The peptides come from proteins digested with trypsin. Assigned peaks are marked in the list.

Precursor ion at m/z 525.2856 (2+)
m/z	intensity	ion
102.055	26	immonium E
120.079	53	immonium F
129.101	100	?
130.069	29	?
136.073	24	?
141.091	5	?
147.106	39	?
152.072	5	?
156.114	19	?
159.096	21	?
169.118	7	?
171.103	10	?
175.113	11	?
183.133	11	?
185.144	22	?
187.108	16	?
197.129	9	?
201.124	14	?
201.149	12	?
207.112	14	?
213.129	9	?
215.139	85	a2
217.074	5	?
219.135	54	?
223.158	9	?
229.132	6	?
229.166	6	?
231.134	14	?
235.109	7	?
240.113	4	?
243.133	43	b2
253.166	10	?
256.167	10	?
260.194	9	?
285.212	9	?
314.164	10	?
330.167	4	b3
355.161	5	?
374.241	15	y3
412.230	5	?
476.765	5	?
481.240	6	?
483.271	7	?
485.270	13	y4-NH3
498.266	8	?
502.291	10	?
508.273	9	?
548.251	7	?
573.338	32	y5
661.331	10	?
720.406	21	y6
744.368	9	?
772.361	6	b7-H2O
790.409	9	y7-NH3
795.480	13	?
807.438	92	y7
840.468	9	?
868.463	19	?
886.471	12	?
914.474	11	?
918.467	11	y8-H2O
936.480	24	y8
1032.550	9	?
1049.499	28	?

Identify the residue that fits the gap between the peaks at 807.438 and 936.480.
Between the peaks lies a gap of 129.042, matching glutamate (E), for which the residue mass is 129.043.

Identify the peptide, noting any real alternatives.
1. LESFAQNLK [99%]

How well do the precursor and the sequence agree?
Theoretical m/z = 525.2849, thus error = +1.3 ppm.

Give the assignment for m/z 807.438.
m/z 807.438 corresponds to y7, i.e. the last 7 residues (SFAQNLK), charge 1+.

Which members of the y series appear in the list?
y3, y5, y6, y7 and y8.